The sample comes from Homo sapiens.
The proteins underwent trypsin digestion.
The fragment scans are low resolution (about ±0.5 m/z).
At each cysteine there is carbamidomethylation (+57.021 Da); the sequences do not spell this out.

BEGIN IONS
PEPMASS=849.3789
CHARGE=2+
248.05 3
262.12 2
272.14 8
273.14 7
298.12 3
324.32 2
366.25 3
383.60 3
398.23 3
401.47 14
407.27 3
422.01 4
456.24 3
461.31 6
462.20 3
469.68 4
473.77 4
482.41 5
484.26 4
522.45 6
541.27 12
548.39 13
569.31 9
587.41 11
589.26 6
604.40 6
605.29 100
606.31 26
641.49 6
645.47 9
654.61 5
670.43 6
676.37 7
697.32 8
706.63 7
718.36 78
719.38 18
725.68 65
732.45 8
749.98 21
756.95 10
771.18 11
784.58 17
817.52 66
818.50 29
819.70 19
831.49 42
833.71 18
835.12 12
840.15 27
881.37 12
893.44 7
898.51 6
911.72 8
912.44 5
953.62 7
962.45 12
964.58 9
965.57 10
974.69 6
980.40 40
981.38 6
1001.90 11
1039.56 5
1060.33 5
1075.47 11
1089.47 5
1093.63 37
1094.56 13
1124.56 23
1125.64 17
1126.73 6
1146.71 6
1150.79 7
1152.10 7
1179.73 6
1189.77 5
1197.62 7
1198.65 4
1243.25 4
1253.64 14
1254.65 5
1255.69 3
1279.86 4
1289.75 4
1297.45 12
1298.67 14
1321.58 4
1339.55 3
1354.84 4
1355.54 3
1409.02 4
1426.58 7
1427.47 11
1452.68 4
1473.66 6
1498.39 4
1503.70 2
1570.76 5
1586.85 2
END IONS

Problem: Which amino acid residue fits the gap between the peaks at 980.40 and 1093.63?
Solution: The residue matching the gap of 113.23 is leucine or isoleucine (L/I), residue mass 113.08.

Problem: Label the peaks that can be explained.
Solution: 272.14 y2 | 298.12 b3-18 | 548.39 y4 | 587.41 y5-18 | 605.29 y5 | 606.31 y5 M+1 | 718.36 y6 | 719.38 y6 M+1 | 817.52 y7 | 818.50 y7 M+1 | 881.37 b7 | 962.45 b8-18 | 964.58 y8 | 980.40 b8 | 981.38 b8 M+1 | 1075.47 b9-18 | 1093.63 b9 | 1094.56 b9 M+1 | 1124.56 y9 | 1125.64 y9 M+1 | 1253.64 y10 | 1254.65 y10 M+1 | 1297.45 b11 | 1426.58 b12

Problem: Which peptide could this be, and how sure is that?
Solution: ISDEECFVLGM[+15.9949]EPR 99%

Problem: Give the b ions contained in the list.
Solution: b7, b8, b9, b11 and b12.

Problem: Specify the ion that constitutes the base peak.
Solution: The annotation at m/z 605.29 is y5, which stands for the last 5 residues (GMEPR), charge 1+.

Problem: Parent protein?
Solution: DNA-directed RNA polymerase II subunit RPB1 (POLR2A, P24928), residues 228 to 241.